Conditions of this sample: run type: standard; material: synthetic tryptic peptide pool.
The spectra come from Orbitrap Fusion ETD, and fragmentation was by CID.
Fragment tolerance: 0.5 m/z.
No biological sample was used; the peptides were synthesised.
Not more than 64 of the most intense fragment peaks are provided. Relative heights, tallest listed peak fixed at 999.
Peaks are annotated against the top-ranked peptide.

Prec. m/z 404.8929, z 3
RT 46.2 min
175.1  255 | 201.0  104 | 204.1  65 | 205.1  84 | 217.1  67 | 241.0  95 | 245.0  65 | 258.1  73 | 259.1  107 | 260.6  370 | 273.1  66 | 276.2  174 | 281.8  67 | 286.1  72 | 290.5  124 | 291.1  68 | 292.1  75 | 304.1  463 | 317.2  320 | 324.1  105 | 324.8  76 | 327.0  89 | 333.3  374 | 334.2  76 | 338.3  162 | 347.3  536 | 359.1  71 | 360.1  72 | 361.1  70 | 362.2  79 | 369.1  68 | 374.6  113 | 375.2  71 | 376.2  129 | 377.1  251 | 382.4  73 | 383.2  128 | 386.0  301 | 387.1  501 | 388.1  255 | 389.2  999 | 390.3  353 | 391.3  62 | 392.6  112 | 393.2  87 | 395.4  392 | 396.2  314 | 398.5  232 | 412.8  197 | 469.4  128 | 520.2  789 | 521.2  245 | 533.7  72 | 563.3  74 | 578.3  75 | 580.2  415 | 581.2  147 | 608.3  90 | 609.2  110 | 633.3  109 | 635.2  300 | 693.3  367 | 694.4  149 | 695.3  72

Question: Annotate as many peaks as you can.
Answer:
389.2,y3
520.2,y4
347.3,b6(2+)
580.2,b5
260.6,y4(2+)
693.3,b6
390.3,y3 M+1
317.2,y5(2+)
521.2,y4 M+1
412.8,b7(2+)
276.2,y2
338.3,b6-18(2+)
694.4,b6 M+1
581.2,b5 M+1
469.4,b8(2+)
290.5,b5(2+)
633.3,y5
259.1,y2-17
258.1,y2-18
533.7,b9(2+)

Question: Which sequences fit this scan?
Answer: IHLSELMLEK (confidence 98%)